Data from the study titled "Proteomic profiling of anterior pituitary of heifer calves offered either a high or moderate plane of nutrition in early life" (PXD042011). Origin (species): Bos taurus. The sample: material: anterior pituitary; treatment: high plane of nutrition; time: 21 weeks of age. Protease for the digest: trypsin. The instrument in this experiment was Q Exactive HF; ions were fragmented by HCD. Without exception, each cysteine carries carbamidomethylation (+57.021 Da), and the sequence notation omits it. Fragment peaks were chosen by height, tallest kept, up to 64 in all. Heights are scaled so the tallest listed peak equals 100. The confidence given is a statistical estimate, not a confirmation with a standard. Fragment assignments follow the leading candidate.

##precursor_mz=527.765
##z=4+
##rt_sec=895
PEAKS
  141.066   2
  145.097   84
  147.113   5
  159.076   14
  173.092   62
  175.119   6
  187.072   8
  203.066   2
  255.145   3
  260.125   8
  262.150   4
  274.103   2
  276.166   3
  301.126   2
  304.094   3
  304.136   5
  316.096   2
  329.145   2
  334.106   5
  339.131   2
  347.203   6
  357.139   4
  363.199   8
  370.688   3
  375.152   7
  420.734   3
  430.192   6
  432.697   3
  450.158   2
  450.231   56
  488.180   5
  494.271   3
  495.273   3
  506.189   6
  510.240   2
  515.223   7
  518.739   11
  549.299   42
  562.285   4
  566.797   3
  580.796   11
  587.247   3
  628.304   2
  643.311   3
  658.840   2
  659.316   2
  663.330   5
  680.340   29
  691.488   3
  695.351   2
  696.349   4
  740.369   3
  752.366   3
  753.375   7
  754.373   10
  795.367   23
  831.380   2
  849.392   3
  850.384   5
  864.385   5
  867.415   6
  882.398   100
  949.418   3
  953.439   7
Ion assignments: 147.113: y1, 562.285: y5, 663.330: y6, 849.392: y8, 753.375: y14²⁺, 580.796: b10²⁺, 658.840: b12²⁺, 831.380: y8-H2O
Peptide call: TTRPFRGTNEVGETSQEAK [0.90]
Molecular formula: C87H142N28O33
Calculated mass: 2107.0294 Da
Bond coverage: 7 of 18
Further peaks fit a co-eluting peptide: TASDMVSTSR (2+, m/z 527.75): 173.092: b2, 175.119: y1, 260.125: b3, 262.150: y2, 363.199: y3, 375.152: b4, 450.231: y4, 506.189: b5, 549.299: y5, 680.340: y6, 795.367: y7, 882.398: y8, 953.439: y9